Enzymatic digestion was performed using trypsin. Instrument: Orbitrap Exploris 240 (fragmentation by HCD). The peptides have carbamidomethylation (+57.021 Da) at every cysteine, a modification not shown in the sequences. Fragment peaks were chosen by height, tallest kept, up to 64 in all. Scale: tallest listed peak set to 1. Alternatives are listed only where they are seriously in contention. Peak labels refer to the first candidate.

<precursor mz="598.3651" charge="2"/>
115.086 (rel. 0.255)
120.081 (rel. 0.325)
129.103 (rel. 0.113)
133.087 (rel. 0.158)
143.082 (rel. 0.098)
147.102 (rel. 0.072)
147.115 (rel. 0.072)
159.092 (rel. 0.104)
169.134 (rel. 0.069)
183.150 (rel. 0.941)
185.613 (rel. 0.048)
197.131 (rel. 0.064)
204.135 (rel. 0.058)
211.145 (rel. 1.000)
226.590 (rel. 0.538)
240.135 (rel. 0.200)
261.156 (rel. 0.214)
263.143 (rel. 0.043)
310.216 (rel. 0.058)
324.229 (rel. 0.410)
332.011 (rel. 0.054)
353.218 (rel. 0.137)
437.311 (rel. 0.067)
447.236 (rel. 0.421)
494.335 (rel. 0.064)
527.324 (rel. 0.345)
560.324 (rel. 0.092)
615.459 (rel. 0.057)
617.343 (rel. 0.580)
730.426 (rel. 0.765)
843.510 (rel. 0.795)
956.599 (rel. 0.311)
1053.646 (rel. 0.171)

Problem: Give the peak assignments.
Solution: 147.115 [y1]; 204.135 [y2]; 261.156 [y3]; 447.236 [y4]; 560.324 [y5]; 617.343 [y6]; 730.426 [y7]; 843.510 [y8]; 956.599 [y9]; 1053.646 [y10]; 527.324 [y10^2]; 143.082 [b1]; 240.135 [b2]; 353.218 [b3]; 129.103 [y1-H2O]; 115.086 [a1]; 183.150 [PL-CO internal]; 211.145 [PL internal]; 324.229 [PLI internal]; 437.311 [PLIL internal]; 494.335 [PLILG internal]; 159.092 [Imm-W]

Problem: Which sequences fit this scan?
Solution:
* [Carbamyl]-VPLILGIWGGK	0.85

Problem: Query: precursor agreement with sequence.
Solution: The error is +2.6 ppm, given a calculated m/z of 598.3635.